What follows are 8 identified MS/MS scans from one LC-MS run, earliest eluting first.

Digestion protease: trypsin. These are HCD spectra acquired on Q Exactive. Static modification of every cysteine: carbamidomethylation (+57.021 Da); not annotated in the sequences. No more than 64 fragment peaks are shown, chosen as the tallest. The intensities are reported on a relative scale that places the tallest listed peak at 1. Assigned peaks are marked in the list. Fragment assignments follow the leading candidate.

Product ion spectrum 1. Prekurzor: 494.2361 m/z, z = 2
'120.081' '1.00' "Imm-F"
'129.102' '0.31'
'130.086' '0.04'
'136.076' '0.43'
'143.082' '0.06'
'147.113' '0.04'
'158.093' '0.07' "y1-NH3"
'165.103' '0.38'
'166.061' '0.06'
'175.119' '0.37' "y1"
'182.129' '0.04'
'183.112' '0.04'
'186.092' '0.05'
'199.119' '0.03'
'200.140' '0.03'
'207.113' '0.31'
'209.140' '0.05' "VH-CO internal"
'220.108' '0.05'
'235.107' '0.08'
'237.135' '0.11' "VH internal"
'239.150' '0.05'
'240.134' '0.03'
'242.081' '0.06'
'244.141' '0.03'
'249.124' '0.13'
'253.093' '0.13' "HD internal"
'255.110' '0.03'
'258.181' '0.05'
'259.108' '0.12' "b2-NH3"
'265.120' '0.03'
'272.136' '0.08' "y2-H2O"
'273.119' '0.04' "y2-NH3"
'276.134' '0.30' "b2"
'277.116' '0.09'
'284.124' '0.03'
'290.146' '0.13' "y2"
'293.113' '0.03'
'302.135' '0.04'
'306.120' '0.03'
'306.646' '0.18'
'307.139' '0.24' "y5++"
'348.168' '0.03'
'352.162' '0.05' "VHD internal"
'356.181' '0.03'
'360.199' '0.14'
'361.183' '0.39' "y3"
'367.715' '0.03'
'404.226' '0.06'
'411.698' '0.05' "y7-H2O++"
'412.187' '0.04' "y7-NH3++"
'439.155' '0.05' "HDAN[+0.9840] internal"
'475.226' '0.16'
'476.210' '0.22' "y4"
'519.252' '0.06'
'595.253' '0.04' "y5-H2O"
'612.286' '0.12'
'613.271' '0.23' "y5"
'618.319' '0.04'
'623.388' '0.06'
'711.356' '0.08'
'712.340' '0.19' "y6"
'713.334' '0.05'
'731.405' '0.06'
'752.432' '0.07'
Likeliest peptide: FQVHDAN[+0.9840]R
Confidence: 0.98
Competing matches: none found
Modifications: deamidation on N7
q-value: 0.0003
Observed mass: 986.458 Da
Order taken from the database: F1-Q2

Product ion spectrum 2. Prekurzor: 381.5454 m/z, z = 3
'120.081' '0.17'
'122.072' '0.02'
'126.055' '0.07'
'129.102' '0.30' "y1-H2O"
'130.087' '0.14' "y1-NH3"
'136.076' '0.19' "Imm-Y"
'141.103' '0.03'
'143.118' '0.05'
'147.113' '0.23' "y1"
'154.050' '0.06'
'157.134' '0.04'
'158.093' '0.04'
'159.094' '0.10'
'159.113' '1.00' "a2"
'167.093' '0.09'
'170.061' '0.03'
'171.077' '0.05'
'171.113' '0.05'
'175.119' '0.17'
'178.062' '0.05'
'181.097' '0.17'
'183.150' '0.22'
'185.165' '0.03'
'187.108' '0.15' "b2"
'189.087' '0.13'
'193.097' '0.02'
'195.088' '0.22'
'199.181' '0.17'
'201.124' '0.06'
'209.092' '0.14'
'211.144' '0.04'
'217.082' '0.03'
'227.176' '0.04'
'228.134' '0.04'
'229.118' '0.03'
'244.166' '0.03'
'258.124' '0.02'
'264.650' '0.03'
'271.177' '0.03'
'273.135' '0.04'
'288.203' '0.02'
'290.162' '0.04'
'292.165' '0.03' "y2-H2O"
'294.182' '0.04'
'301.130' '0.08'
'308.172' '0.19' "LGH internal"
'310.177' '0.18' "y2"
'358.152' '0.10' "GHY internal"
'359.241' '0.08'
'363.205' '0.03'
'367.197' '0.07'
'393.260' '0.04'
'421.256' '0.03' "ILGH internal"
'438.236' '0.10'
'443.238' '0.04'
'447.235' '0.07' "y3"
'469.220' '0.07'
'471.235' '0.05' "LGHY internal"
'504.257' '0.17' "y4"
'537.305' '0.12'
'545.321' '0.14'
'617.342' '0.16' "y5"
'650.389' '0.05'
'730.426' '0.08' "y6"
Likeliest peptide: SVEPILGHYK
Confidence: 0.99
Competing matches: none found
Modifications: none
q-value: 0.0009
Observed mass: 1141.614 Da
Order taken from the database: S1-V2, E3-P4

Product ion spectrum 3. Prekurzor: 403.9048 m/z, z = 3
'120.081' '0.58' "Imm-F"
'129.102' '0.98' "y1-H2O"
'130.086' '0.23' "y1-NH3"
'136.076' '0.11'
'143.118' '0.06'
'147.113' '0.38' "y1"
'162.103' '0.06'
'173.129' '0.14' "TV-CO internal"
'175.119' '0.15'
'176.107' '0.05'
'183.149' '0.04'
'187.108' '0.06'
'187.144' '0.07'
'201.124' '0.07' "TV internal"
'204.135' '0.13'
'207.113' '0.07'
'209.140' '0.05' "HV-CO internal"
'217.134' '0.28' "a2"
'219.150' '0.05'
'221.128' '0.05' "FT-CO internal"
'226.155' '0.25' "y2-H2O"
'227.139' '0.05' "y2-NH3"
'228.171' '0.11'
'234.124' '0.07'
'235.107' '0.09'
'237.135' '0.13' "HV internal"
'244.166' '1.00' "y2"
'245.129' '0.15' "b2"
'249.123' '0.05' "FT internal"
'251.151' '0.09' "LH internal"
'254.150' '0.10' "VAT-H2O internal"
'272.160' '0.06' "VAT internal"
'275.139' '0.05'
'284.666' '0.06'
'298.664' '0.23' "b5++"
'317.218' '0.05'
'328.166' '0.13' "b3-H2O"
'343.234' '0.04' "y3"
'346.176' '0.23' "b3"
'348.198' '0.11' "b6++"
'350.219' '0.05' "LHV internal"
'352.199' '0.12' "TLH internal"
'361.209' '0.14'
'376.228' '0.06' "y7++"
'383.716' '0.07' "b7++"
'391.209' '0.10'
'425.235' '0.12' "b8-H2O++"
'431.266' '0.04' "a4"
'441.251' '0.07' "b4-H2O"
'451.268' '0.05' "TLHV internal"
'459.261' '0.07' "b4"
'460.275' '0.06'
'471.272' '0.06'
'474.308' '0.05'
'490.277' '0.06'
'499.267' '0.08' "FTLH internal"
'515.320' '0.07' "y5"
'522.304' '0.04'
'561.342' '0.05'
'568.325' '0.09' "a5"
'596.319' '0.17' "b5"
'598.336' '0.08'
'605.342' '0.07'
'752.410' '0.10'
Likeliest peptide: PFTLHVATVPK
Confidence: 0.99
Competing matches: none found
Modifications: none
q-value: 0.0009
Observed mass: 1208.693 Da
Order taken from the database: P1-F2

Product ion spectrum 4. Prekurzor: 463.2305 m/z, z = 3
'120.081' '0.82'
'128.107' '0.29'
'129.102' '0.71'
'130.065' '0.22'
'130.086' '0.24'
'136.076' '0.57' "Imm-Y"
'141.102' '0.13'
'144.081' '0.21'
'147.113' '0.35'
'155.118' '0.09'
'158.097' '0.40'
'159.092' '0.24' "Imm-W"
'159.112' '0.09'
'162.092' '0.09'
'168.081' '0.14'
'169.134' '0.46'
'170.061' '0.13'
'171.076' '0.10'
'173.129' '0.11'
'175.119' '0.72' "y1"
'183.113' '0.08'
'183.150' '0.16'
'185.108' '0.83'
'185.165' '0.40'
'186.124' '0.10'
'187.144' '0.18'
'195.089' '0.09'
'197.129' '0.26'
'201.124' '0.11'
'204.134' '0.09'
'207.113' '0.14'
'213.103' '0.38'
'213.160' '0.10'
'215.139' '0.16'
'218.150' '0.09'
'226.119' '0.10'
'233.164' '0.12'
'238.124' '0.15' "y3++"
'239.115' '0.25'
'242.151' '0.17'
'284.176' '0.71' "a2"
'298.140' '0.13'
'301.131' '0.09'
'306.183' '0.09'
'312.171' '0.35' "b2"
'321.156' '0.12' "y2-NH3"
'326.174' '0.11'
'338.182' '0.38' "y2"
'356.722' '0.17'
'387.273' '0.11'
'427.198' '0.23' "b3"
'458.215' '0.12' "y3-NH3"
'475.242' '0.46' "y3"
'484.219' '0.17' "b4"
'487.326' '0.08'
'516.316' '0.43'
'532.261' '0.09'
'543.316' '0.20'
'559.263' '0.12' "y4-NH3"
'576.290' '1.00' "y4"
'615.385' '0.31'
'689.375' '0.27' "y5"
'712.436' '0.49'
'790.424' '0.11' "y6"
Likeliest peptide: [+26.0157]-VWDGNTLTHYR
Confidence: 0.90
Competing matches: none found
Modifications: an acetaldehyde adduct on the N-terminus
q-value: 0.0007
Observed mass: 1386.670 Da
Order taken from the database: V1-W2

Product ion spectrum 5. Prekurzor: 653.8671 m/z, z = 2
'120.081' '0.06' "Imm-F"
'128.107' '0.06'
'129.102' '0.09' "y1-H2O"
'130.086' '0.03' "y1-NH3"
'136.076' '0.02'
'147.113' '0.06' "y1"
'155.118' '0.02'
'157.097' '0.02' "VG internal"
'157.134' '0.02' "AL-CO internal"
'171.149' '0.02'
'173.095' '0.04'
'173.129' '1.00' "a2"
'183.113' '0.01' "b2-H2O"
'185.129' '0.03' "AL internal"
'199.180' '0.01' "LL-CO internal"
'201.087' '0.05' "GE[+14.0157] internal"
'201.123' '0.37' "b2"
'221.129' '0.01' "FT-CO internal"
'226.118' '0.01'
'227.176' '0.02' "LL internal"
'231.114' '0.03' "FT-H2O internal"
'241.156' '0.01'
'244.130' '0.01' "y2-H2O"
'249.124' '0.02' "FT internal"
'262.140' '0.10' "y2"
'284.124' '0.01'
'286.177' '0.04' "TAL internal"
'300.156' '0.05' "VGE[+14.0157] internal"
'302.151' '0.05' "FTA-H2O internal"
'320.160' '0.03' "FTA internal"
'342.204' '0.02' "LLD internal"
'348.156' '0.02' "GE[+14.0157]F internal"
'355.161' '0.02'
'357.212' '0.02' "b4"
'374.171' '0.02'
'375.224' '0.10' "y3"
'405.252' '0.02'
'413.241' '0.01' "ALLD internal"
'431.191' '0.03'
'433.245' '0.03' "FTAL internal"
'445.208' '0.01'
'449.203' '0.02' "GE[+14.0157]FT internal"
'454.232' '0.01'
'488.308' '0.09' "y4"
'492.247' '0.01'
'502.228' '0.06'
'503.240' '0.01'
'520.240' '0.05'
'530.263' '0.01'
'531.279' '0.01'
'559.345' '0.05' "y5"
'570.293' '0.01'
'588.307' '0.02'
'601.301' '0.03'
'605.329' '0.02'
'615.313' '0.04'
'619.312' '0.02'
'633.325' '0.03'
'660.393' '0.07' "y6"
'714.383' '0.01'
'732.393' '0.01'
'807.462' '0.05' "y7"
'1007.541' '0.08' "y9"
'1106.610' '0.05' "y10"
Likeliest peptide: TVVGE[+14.0157]FTALLDK
Confidence: 0.90
Competing matches: none found
Modifications: methylation on E5
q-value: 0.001
Observed mass: 1305.720 Da
Order taken from the database: T1-V2

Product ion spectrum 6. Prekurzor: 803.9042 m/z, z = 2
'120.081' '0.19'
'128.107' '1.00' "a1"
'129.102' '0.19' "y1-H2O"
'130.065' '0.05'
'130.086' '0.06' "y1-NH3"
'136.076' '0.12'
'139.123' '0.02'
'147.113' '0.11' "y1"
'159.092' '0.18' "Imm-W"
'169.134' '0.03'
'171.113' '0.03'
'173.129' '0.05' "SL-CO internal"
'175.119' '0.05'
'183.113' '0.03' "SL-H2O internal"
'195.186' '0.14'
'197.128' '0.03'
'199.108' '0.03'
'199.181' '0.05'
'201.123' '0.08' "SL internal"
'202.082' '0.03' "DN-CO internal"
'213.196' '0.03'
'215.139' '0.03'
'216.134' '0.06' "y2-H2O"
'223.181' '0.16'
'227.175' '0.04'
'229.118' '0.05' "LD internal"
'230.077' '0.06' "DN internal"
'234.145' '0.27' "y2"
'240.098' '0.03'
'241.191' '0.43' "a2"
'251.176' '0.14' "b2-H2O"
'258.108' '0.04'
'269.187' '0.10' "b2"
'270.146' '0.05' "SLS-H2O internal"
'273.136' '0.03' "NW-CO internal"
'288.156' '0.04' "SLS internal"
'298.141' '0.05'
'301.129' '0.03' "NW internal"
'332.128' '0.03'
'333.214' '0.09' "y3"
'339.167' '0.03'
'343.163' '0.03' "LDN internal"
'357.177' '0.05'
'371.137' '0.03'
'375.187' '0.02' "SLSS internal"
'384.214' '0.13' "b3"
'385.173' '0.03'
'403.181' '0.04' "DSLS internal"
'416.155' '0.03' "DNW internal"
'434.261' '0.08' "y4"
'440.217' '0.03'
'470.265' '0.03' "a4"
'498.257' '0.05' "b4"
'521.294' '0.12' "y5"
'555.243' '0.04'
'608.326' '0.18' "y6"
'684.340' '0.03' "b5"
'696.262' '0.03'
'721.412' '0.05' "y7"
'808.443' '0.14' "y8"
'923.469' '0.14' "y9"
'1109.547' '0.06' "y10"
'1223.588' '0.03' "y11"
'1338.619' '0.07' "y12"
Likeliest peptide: [+42.0106]-LLDNWDSLSSTVSK
Confidence: 0.85
Competing matches: none found
Modifications: acetylation on the N-terminus
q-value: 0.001
Observed mass: 1605.794 Da
Order taken from the database: L1-L2

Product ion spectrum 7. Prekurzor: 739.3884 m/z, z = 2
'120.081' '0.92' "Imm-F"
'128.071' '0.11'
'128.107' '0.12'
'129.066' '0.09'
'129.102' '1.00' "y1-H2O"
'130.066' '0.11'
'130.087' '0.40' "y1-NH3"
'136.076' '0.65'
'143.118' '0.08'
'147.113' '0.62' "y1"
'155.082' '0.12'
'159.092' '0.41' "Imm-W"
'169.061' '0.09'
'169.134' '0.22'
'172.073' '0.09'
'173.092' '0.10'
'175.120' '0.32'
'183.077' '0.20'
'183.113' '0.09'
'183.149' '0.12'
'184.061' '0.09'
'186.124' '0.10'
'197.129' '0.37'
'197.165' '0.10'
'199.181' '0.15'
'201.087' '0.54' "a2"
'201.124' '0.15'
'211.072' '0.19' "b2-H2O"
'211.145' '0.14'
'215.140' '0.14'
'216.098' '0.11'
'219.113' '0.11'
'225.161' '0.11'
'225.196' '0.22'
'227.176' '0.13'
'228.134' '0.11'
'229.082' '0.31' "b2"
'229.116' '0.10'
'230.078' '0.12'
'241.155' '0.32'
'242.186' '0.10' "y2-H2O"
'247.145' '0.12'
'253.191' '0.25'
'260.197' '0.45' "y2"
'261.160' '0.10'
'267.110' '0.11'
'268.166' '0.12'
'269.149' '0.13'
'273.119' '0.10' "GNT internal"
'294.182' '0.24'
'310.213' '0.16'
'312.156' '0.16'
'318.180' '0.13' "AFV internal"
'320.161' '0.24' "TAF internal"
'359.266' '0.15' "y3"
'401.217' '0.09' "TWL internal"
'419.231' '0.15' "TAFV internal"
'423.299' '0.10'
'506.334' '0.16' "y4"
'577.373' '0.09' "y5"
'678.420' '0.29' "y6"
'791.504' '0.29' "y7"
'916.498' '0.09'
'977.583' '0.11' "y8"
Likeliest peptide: [+42.0106]-GEGNTWLTAFVLK
Confidence: 0.85
Competing matches: none found
Modifications: acetylation on the N-terminus
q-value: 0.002
Observed mass: 1476.762 Da
Order taken from the database: G1-E2, G3-T5

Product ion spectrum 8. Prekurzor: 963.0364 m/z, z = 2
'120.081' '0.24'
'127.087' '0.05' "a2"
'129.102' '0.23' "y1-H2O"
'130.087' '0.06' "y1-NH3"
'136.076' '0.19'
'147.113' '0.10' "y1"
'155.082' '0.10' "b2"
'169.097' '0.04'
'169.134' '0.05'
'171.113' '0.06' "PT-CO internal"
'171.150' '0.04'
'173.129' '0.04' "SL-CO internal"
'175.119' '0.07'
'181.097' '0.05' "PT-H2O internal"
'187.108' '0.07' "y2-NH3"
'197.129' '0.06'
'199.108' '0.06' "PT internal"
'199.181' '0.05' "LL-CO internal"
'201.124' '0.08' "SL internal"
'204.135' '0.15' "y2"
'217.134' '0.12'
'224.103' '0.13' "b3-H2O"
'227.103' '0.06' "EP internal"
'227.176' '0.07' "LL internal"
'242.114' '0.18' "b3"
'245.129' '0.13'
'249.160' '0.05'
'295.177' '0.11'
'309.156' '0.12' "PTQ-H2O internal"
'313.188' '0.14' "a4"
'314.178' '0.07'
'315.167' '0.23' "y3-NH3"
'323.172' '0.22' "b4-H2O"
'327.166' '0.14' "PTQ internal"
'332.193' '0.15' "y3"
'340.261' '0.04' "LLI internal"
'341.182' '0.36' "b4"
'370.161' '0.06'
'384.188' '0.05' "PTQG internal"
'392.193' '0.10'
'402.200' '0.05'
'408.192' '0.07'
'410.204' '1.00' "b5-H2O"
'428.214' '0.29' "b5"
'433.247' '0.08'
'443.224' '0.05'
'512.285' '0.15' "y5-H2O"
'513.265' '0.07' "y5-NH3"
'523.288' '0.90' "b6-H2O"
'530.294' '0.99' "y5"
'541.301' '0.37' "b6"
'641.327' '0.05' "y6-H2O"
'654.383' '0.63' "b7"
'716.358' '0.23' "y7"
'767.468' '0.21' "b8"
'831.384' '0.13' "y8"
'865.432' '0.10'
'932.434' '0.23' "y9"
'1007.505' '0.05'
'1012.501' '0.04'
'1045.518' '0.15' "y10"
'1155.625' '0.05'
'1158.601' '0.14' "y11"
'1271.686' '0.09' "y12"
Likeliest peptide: [+26.0157]-AGSVSLLILLTDGEPTQGK
Confidence: 0.90
Competing matches: none found
Modifications: an acetaldehyde adduct on the N-terminus
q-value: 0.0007
Observed mass: 1924.058 Da
Order taken from the database: A1-G2, G13-E14, P15-T16